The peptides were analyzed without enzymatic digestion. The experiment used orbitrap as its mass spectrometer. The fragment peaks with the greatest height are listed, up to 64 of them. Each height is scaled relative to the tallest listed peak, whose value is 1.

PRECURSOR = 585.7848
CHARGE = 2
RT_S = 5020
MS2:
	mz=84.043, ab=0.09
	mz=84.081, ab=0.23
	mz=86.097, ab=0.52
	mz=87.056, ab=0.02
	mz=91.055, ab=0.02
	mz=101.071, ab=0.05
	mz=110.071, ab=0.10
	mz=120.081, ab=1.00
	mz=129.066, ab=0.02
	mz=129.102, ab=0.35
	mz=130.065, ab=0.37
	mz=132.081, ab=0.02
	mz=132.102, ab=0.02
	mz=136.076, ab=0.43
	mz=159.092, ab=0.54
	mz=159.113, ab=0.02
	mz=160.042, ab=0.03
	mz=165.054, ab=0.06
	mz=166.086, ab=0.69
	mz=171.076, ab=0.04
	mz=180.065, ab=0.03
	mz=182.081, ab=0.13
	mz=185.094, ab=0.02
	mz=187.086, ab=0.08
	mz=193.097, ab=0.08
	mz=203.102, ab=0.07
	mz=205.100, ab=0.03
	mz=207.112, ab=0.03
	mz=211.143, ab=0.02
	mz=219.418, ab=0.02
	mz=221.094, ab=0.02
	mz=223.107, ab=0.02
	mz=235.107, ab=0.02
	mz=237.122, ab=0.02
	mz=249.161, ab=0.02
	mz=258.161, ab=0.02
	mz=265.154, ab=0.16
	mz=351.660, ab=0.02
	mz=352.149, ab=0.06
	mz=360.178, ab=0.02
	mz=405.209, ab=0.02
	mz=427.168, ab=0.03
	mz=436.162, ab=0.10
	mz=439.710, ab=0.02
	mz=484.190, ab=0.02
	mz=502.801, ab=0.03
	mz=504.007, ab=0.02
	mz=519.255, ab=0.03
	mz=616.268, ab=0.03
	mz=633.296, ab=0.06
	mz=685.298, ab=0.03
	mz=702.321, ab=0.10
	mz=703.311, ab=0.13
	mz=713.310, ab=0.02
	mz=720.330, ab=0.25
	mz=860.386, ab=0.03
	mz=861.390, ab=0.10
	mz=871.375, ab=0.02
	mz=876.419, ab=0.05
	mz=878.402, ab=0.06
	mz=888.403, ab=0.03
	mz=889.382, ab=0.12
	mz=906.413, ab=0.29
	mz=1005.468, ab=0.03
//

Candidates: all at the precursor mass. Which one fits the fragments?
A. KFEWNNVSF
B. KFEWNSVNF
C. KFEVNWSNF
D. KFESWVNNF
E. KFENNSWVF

Answer: E

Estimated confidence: 99%
Fragment ions: 84.043 = imm. E-H2O, 84.081 = imm. K-NH3, 87.056 = imm. N, 120.081 = imm. F, 159.092 = imm. W, 166.086 = y1, 258.161 = b2-H2O, 265.154 = y2, 351.660 = b6-H2O^2+, 405.209 = b3, 519.255 = b4, 616.268 = b5-NH3, 633.296 = b5, 702.321 = b6-H2O, 703.311 = b6-NH3, 720.330 = b6, 888.403 = b7-H2O, 889.382 = b7-NH3, 906.413 = b7, 1005.468 = b8